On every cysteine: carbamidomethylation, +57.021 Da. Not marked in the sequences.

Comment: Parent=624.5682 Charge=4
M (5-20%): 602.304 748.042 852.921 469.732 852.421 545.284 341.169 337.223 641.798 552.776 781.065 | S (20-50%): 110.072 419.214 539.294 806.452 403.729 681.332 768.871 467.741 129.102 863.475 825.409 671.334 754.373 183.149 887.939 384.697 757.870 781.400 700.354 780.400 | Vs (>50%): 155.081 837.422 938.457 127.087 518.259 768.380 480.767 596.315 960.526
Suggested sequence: GPVGPHGPPGKDGTSGHPGPIGPP(ox)GPR [less likely]
Measured neutral mass: 2494.244 Da
Ion assignments:
| m/z | ion |
|---|---|
| 155.08 | b2 |
| 127.09 | a2 |
| 480.77 | y10^2 |
| 596.32 | y6 |
| 960.53 | y10 |
| 110.07 | H immonium |
| 539.29 | y5 |
| 806.45 | y8 |
| 403.73 | y8^2 |
| 863.48 | y9 |
| 671.33 | b15^2 |
| 757.87 | y16^2 |
| 781.40 | y25^3 iso1 |
| 700.35 | y15^2 |
| 602.30 | b7 |
| 748.04 | y24^3 |
| 545.28 | b6 |
| 781.07 | y25^3 |

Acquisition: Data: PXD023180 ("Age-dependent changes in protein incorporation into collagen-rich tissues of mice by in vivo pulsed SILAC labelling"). The origin of the sample is Mus musculus. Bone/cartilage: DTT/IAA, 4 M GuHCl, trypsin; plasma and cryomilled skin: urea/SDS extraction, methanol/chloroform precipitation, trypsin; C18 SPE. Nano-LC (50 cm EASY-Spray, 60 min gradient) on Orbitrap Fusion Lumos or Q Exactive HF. Experimental condition: treatment: pulsed SILAC heavy lysine diet. The sample was digested using trypsin. Fragmentation by HCD.